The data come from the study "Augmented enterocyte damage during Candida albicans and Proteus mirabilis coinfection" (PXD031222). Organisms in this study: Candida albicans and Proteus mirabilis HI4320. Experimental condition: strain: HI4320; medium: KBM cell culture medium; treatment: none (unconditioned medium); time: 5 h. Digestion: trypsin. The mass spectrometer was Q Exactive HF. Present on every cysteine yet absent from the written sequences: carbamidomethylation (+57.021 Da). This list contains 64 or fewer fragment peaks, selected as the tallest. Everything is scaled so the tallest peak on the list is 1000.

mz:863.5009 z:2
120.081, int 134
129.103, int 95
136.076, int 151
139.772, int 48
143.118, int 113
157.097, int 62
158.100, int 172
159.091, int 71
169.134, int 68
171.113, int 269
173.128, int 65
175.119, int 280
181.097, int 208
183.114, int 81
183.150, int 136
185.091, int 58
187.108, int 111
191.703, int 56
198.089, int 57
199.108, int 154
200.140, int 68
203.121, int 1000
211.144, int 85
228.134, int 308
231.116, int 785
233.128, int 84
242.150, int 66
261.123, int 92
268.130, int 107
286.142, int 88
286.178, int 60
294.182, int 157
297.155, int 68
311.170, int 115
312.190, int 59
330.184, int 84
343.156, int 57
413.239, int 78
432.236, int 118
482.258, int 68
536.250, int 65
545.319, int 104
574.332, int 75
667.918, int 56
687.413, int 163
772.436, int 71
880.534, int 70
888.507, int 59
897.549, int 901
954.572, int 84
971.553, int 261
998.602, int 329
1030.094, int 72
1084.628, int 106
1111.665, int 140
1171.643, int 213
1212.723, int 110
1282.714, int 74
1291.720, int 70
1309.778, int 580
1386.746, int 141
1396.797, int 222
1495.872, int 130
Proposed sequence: MVVSPTLTPILAQSLR (0.99)
Mods: none
Molecular formula: C77H136N20O22S
Matched intensity: 60%
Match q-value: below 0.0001
Protein's organism: Proteus mirabilis
Peak labels: 203.121: a2 | 897.549: y8 | 231.116: b2 | 1309.778: y12 | 998.602: y9 | 175.119: y1 | 1396.797: y13 | 181.097: internal-PT-H2O | 687.413: y6 | 294.182: internal-PTL-H2O | 199.108: internal-PT | 1111.665: y10 | 183.150: internal-PI-CO | 1495.872: y14 | 187.108: internal-VS | 1212.723: y11 | 211.144: internal-PI | 330.184: b3 | 413.239: internal-PTLT | 574.332: y5 | 880.534: y8-NH3 | 157.097: internal-SP-CO | 286.178: internal-VVS | 312.190: internal-PTL | 185.091: internal-SP
Probable co-eluting peptide: VAGLSQSIAQNIIAWR (2+), giving 171.113: b2 | 228.134: b3 | 432.236: y3 | 545.319: y4 | 1084.628: y9 | 1386.746: y12